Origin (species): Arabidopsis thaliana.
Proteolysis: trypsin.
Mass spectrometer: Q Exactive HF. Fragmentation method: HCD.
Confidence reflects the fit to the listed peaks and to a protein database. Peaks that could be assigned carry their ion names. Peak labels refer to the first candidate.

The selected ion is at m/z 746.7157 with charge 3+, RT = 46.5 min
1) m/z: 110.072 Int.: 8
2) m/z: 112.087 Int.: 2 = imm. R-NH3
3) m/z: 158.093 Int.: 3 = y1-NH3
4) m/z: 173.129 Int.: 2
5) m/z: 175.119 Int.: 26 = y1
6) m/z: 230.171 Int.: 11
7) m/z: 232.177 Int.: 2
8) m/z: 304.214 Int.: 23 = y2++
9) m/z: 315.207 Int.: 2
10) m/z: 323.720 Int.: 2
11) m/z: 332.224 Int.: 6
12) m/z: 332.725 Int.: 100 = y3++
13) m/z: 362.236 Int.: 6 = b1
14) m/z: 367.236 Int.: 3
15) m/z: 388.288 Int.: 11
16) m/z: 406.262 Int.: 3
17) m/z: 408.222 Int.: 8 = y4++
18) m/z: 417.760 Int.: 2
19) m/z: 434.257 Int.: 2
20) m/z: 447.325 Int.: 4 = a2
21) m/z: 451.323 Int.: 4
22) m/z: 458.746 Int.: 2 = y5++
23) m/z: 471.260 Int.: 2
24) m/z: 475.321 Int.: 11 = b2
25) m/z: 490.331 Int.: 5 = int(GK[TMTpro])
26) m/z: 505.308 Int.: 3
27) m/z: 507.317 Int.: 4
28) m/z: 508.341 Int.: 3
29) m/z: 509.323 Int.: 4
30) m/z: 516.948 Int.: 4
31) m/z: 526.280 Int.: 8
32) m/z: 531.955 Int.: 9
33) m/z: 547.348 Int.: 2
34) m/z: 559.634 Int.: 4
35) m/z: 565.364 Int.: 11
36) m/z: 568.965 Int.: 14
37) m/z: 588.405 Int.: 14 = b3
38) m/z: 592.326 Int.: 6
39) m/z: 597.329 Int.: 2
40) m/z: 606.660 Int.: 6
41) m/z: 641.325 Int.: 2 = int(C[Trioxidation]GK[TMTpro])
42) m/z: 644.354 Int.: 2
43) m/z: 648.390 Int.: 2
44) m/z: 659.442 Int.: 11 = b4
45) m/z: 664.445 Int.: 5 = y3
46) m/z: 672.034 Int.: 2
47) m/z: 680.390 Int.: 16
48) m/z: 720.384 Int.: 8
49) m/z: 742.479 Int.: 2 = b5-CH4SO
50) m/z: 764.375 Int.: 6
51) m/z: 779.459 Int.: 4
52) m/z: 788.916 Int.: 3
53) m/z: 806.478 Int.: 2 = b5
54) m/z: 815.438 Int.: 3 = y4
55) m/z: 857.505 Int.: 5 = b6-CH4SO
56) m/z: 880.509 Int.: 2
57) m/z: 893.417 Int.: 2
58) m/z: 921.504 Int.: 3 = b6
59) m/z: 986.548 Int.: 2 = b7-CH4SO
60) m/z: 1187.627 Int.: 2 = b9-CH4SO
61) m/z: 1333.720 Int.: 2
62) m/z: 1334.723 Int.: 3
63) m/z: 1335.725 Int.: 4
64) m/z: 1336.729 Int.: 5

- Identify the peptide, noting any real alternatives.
  [TMTpro]-GILAM[Oxidation]DESNATC[Trioxidation]GK[TMTpro]R 0.90

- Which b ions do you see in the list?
  b1, b2, b3, b4, b5 and b6.

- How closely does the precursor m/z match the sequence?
  The theoretical m/z is 746.7165, which gives an error of -1.1 ppm.

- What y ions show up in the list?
  y1, y2, y3, y4 and y5.

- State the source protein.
  Fructose-bisphosphate aldolase 2, chloroplastic (FBA2, Q944G9), residues 68 to 82; it is shared, with other genes numbering 1.